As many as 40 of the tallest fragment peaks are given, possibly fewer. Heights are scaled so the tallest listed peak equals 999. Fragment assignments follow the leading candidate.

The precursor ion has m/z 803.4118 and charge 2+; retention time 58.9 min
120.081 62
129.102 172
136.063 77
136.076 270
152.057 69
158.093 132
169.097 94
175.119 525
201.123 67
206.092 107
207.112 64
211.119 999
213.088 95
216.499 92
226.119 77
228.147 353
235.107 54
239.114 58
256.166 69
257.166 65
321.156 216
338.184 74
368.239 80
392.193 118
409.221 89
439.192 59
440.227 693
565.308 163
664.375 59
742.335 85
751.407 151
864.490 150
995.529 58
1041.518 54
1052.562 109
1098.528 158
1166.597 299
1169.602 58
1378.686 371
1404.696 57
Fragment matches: 175.119 y(1), 338.184 y(2), 409.221 y(3), 565.308 y(5), 664.375 y(6), 751.407 y(7), 864.490 y(8), 995.529 y(9), 1052.562 y(10), 1166.597 y(11), 1378.686 y(13), 228.147 b(2), 440.227 b(4), 742.335 b(7), 1041.518 b(10), 1098.528 b(11), 158.093 y(1)-NH3, 321.156 y(2)-NH3, 392.193 y(3)-NH3, 211.119 b(2)-NH3, 201.123 int(LS), 207.112 int(AY-CO), 213.088 int(PD), 235.107 int(AY), 256.166 int(VGV), 136.076 immonium Y
Matches: {"ARPDNGMLSVGVAYR": "99%"}
Monoisotopic mass: 1604.8093 Da
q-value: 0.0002
From protein: Outer membrane protein A (ompA, B4EVD6)
Protein positions: 190-204
Measured neutral mass: 1604.809 Da
Order taken from the database: A1-R2, P3-D4

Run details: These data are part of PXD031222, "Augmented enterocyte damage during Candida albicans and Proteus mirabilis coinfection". The study's record names Candida albicans and Proteus mirabilis HI4320. Recorded for this sample: strain: HI4320; medium: KBM cell culture medium; treatment: none (unconditioned medium); time: 5 h. Protein digestion was performed with trypsin. Instrument | Q Exactive HF.